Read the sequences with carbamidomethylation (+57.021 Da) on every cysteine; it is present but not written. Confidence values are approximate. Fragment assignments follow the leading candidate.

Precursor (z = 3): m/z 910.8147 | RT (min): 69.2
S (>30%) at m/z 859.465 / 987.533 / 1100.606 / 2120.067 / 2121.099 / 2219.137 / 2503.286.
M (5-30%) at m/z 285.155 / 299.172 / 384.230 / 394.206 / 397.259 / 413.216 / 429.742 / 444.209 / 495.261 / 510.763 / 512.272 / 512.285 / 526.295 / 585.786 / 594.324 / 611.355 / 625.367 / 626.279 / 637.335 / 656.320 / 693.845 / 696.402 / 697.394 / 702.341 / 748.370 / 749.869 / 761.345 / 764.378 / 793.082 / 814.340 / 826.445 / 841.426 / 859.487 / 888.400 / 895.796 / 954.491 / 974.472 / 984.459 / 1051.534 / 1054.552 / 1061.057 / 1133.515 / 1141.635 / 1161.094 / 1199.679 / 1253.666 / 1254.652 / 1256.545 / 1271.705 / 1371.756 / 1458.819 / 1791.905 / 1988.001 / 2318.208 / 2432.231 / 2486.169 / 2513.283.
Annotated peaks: 2219.137 y20 | 2120.067 y19 | 2503.286 y23 | 1100.606 y9 | 859.465 y7 | 987.533 y8 | 2318.208 y21 | 512.285 b5 | 2432.231 y22 | 526.295 y4 | 413.216 b4 | 1791.905 y16 | 1253.666 y11-NH3 | 1988.001 y18-H2O | 1051.534 y19-H2O++ | 625.367 y5 | 299.172 b3 | 1054.552 b10 | 285.155 internal ANV | 696.402 y6 | 444.209 internal NTLD | 397.259 y3 | 1371.756 y12 | 495.261 b5-NH3 | 594.324 b6-NH3 | 611.355 b6 | 1458.819 y13 | 1199.679 y10 | 826.445 b8
Assignment: NIANVVNTLDMSSTAVIQYAVEHLK
Assignment confidence: 0.99
Formula: C119H196N32O39S
Explained intensity: 69%
Cleavages seen: 18 of 24
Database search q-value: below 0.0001
Protein's organism: Chryseobacterium nematophagum

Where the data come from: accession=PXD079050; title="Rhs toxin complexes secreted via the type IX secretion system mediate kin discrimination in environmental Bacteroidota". The sample derives from Chryseobacterium nematophagum. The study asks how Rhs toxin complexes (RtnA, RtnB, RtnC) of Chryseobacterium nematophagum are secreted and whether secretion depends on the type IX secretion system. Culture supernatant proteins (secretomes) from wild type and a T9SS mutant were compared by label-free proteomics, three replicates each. Recorded for this sample: material: culture supernatant (secreted proteins); genotype: wild type; time: overnight culture; extract: TCA precipitation. Digestion: trypsin. Instrument = timsTOF HT.